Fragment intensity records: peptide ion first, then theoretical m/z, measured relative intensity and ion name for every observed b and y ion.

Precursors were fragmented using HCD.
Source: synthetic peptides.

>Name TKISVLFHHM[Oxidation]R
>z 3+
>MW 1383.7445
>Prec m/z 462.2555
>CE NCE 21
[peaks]
578.308 : 999 = y9²⁺
521.766 : 270 = y8²⁺
230.150 : 180 = b2
343.234 : 60 = b3
459.213 : 40 = y3
596.272 : 40 = y4
478.250 : 30 = y7²⁺
298.640 : 20 = y4²⁺
428.716 : 20 = y6²⁺
463.777 : 20 = b8²⁺
743.341 : 20 = y5

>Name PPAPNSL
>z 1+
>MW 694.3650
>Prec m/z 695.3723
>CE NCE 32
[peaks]
430.230 : 999 = y4
266.150 : 549 = b3
598.320 : 420 = y6
501.267 : 190 = y5
195.113 : 150 = b2
477.246 : 100 = b5
564.278 : 90 = b6
363.203 : 70 = b4
333.177 : 50 = y3
219.134 : 20 = y2

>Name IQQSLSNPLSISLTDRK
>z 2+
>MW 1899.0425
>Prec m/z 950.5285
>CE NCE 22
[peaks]
1129.658 : 999 = y10
303.214 : 819 = y2
829.957 : 749 = y15²⁺
719.405 : 709 = y6
1330.733 : 519 = y12
242.150 : 360 = b2
919.521 : 340 = y8
1243.700 : 330 = y11
771.400 : 310 = b7
519.289 : 230 = y4
832.489 : 230 = y7
570.325 : 220 = b5
981.536 : 210 = b9
1658.907 : 200 = y15
370.208 : 180 = b3
457.241 : 180 = b4
657.357 : 180 = b6
632.373 : 170 = y5
893.987 : 170 = y16²⁺
877.476 : 150 = b16²⁺
1530.849 : 150 = y14
1181.652 : 140 = b11
1443.817 : 110 = y13
765.928 : 70 = y14²⁺
1068.568 : 70 = b10
1381.769 : 70 = b13

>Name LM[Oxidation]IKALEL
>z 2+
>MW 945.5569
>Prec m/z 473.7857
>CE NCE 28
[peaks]
686.445 : 999 = y6
132.102 : 689 = y1
815.470 : 490 = b7
261.127 : 420 = b2
573.361 : 420 = y5
833.480 : 350 = y7
408.238 : 210 = b7²⁺
374.211 : 120 = b3
417.244 : 60 = y7²⁺
343.717 : 50 = b6²⁺
445.266 : 50 = y4
502.306 : 50 = b4

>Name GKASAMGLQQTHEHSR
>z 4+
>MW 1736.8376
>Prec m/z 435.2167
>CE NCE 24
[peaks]
596.794 : 999 = y10²⁺
511.742 : 440 = y8²⁺
603.292 : 390 = b7
415.230 : 300 = b5
568.284 : 160 = y9²⁺
447.712 : 150 = y7²⁺
662.315 : 90 = y11²⁺
383.683 : 80 = y6²⁺
398.199 : 70 = y10³⁺
441.879 : 70 = y11³⁺
528.253 : 70 = y4
546.270 : 70 = b6
766.359 : 70 = y6
379.192 : 60 = y9³⁺
399.210 : 60 = y3
665.311 : 60 = y5
341.497 : 50 = y8³⁺
716.376 : 50 = b8
186.124 : 40 = b2
262.151 : 40 = y2
333.159 : 40 = y5²⁺
894.418 : 30 = y7
257.161 : 20 = b3
302.150 : 20 = b7²⁺
344.193 : 20 = b4
697.833 : 20 = y12²⁺
175.119 : 10 = y1
273.639 : 10 = b6²⁺
358.692 : 10 = b8²⁺
1022.476 : 10 = y8

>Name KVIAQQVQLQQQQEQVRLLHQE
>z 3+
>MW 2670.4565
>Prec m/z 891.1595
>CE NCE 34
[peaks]
413.178 : 999 = y3
341.255 : 446 = b3
276.119 : 404 = y2
228.171 : 319 = b2
795.447 : 276 = y6
895.536 : 276 = b8
412.292 : 255 = b4
668.409 : 255 = b6
767.477 : 213 = b7
540.350 : 170 = b5
1151.617 : 170 = y9
1022.574 : 149 = y8
894.516 : 128 = y7
148.060 : 106 = y1
526.262 : 106 = y4
1008.620 : 106 = b9
639.346 : 85 = y5
1279.675 : 85 = y10
384.242 : 64 = b7²⁺
448.272 : 64 = b8²⁺
888.971 : 64 = y14²⁺
889.481 : 64 = b15²⁺
1136.679 : 64 = b10
334.708 : 43 = b6²⁺
504.814 : 43 = b9²⁺
832.429 : 43 = y13²⁺
1002.535 : 43 = y16²⁺
1166.112 : 43 = y19²⁺
270.679 : 21 = b5²⁺
953.000 : 21 = y15²⁺
1066.564 : 21 = y17²⁺